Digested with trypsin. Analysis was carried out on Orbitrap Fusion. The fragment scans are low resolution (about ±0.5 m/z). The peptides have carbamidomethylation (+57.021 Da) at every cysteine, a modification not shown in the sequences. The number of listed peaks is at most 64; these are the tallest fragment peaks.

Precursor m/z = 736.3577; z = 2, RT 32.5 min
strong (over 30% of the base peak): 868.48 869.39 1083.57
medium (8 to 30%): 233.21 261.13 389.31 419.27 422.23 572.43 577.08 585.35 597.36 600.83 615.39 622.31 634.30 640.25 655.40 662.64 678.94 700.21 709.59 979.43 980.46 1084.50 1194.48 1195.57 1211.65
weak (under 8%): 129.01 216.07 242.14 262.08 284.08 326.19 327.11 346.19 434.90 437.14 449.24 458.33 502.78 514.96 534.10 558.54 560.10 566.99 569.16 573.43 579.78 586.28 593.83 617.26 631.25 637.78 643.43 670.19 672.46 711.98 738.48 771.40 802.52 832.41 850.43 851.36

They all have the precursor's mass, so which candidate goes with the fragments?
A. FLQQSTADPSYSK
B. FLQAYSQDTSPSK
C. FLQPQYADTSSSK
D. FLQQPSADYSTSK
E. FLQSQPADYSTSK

FLQSQPADYSTSK, listed as E. The counts of b and y ions that match are 7 for A, 6 for B, 5 for C, 9 for D and 11 for E.

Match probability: 0.99
Assigned peaks: 868.48 y8, 869.39 y8 M+1, 1083.57 y10, 233.21 a2, 422.23 y4, 1084.50 y10 M+1, 979.43 y9-NH3, 585.35 y5, 389.31 b3, 1211.65 y11, 261.13 b2, 980.46 y9-NH3 M+1, 597.36 y11-H2O^2, 850.43 y8-H2O, 458.33 b4-H2O, 771.40 y7, 434.90 y8^2